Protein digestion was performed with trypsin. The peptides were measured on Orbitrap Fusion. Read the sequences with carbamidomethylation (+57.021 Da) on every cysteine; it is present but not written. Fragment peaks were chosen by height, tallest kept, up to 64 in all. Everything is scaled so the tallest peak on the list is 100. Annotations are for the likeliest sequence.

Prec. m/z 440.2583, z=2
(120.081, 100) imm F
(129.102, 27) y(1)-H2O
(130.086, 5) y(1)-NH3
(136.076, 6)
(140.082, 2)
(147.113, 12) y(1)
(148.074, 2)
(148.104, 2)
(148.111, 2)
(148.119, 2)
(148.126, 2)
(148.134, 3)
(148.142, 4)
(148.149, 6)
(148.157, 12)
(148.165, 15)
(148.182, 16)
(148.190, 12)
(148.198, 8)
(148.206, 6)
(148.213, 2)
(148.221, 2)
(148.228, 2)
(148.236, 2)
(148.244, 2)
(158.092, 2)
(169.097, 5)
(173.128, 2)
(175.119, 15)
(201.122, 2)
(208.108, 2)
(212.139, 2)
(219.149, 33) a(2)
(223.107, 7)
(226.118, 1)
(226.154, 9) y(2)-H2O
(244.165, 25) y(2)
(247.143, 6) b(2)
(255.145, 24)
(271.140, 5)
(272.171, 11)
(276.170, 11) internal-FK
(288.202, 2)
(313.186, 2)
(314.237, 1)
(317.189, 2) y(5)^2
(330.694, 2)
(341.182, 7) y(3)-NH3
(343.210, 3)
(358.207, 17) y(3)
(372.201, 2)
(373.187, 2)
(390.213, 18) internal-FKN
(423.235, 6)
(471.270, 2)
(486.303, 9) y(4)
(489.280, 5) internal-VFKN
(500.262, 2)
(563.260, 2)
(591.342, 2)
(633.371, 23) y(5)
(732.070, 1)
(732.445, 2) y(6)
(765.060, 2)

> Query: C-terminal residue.
Lysine, K.

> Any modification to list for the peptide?
No modification to report.

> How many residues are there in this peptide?
A total of 7 residues.

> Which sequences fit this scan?
#1 FVFKNPK (confidence 99%)

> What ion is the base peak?
m/z 120.081 is imm F: the immonium ion of phenylalanine.

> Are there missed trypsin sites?
Yes: after K4 (1 in all).

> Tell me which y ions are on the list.
y1, y2, y3, y4, y5 and y6.